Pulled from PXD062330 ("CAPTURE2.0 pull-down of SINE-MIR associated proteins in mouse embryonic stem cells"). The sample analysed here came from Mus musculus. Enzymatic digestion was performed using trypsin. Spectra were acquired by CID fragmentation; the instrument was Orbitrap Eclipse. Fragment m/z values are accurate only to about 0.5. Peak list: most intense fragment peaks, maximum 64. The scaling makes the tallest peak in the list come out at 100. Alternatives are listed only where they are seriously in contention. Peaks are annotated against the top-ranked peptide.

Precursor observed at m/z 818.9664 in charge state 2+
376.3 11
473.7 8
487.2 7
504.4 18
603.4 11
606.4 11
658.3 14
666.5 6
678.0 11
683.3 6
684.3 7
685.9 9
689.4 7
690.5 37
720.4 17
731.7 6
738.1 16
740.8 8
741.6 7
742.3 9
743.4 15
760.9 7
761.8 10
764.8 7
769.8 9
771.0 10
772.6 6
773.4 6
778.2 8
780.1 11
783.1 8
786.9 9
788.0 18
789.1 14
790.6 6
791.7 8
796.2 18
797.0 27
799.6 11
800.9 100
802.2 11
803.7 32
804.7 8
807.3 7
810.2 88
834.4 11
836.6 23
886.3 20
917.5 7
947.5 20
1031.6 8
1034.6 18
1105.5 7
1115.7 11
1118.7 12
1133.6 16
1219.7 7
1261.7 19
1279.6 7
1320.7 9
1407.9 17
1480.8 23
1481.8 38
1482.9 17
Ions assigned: {"376.3": "y1 +K[TMT6plex]", "504.4": "y2 +Q", "603.4": "y3 +V", "690.5": "y4 +S", "803.7": "y5 +L", "917.5": "y6 +N", "1031.6": "y7 +N", "1118.7": "y8 +S", "1219.7": "y9 +T", "1320.7": "y10 +T", "606.4": "b4", "720.4": "b5 +N", "834.4": "b6 +N", "947.5": "b7 +L", "1034.6": "b8 +S", "1133.6": "b9 +V", "1261.7": "b10 +Q", "1115.7": "b9-H2O", "810.2": "parent-H2O++", "804.7": "y5 iso1"}
Proposed sequence: [TMT6plex]-STTSNNLSVQK[TMT6plex]
Confidence: confident
PTMs: a TMT 6/10/11-plex tag on the N-terminus and a TMT 6/10/11-plex tag on K11; Formula: C63[13C]8H123N17[15N]2O24; Error: -0.9 ppm; Backbone bonds with an ion: 10 of 10; Order not shown by the fragments: none